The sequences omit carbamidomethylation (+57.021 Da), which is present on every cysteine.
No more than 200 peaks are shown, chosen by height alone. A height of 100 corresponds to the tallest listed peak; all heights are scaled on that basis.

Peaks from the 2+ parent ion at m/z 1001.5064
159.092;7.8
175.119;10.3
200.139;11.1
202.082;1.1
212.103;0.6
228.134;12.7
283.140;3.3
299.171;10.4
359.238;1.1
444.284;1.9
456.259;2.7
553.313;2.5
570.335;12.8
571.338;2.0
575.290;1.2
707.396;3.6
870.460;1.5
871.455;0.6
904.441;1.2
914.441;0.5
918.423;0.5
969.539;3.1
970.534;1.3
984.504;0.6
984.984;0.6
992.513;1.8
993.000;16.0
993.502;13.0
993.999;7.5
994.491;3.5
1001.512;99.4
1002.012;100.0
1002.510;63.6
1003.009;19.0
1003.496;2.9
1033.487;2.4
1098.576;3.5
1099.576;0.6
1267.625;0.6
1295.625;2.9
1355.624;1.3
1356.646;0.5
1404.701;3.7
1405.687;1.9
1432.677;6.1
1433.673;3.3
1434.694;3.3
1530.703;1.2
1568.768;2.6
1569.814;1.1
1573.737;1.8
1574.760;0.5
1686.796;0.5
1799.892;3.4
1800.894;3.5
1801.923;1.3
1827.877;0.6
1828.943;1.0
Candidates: {"NIAIGGVQEEVYHPNALR + a sodium ion in place of a proton (+21.982 Da) (site open)": 0.90}
Species: Arabidopsis thaliana; Neutral mass: 2000.998 Da
Annotated peaks: 175.119 (y1); 200.139 (a2); 212.103 (internal PN); 228.134 (b2); 283.140 (internal PNA); 299.171 (b3); 359.238 (y3); 456.259 (y4-NH3); 553.313 (y5-NH3); 570.335 (y5); 571.338 (y5 M+1); 707.396 (y6); 870.460 (y7); 904.441 (b9); 914.441 (b17++); 969.539 (y8); 970.534 (y8 M+1); 992.513 (prec-H2O++); 993.000 (prec-NH3++); 993.502 (prec-NH3++ M+1); 993.999 (prec-NH3++ M+2); 1001.512 (prec++); 1002.012 (prec++ M+1); 1002.510 (prec++ M+2); 1003.009 (prec++ M+3); 1033.487 (b10); 1098.576 (y9); 1099.576 (y9 M+1); 1267.625 (a12); 1295.625 (b12); 1432.677 (b13); 1433.673 (b13 M+1); 1573.737 (y14-NH3); 1686.796 (y15-NH3); 1827.877 (b17)

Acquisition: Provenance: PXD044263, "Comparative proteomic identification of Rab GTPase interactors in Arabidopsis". The sample was sourced from Arabidopsis thaliana. Experimental condition: strain: Col-0; material: roots; treatment: naphthyl acetic acid; dose: 5 µM; time: 3 days after treatment (17 days growth); medium: 0.3x Murashige and Skoog, 1% sucrose, liquid; extract: anti-GFP co-immunoprecipitation of crosslinked microsomes. The peptides come from proteins digested with trypsin. The mass spectrometer used for acquisition was Q Exactive.